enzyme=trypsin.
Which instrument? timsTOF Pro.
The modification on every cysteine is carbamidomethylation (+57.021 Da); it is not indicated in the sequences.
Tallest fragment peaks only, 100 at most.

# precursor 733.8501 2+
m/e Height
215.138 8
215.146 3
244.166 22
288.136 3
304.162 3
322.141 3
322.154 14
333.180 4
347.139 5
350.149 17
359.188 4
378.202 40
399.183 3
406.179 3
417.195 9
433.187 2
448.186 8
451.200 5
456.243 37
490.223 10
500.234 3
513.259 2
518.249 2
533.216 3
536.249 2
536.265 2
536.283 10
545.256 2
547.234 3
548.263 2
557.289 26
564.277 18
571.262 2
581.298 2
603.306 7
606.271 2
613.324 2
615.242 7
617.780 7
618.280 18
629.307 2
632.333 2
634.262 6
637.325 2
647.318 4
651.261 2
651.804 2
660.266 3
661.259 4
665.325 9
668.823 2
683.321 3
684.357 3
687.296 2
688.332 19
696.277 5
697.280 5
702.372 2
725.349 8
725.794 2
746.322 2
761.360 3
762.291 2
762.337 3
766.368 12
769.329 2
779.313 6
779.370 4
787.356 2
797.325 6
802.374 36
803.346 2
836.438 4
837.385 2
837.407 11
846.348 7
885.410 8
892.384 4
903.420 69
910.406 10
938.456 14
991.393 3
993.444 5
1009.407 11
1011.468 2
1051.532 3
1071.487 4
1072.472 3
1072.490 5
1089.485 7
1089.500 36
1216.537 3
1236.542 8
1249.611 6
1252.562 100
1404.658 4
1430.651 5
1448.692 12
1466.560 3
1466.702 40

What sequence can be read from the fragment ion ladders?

The precursor has m/z 733.8501 and charge 2+, which gives a neutral mass of 1465.686 Da.

y ladder, starting at 19.018 for water plus a proton, read from the C-terminus:
y2 244.166: +225.148 = tentatively K + P, order unknown
y3 359.188: +115.022 = D
y4 456.243: +97.055 = P
y5 557.289: +101.046 = T
y6 688.332: +131.043 = M
y7 802.374: +114.042 = N
y8 903.420: +101.046 = T
y9 1089.500: +186.080 = W
y10 1252.562: +163.062 = Y
Final y -> MH+: 214.13 = tentatively L/I + T, order unknown

b series read N-terminus first; origin at a proton (1.007):
b2 215.138: +214.131 = tentatively L/I + T, order unknown
b3 378.202: +163.064 = Y
b4 564.277: +186.075 = W
b5 665.325: +101.048 = T
b6 779.370: +114.045 = N
b7 910.406: +131.036 = M
b8 1011.468: +101.062 = T

Result: (214.131 Da)YWTNMTPD(225.148 Da), incomplete where a mass is shown.

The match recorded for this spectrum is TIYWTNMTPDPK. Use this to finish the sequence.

Gap 214.131 -> TI (214.132)
Gap 225.148 -> PK (225.148)
Peptide mass: 1465.691 Da (calculated).

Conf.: 0.99
Labelled peaks: y2 at 244.166, y3 at 359.188, y4 at 456.243, y5 at 557.289, y6 at 688.332, y7 at 802.374, y8 at 903.420, y9 at 1089.500, y9++ at 545.256, y10 at 1252.562, y11++ at 683.321, b2 at 215.138, b3 at 378.202, b4 at 564.277, b5 at 665.325, b6 at 779.370, b7 at 910.406, b8 at 1011.468, y8-H2O at 885.410, y9-H2O at 1071.487, y9-NH3 at 1072.472, y9-H2O++ at 536.249, y10-H2O++ at 617.780, y10-NH3++ at 618.280, b5-H2O at 647.318, b6-H2O at 761.360, b6-NH3 at 762.337, b8-H2O at 993.444, a4 at 536.283, internal WT at 288.136, internal YW-CO at 322.154, internal TNM at 347.139, internal YW at 350.149, internal TNMT at 448.186, internal WTNM at 533.216, y9-H2O iso1 at 1072.490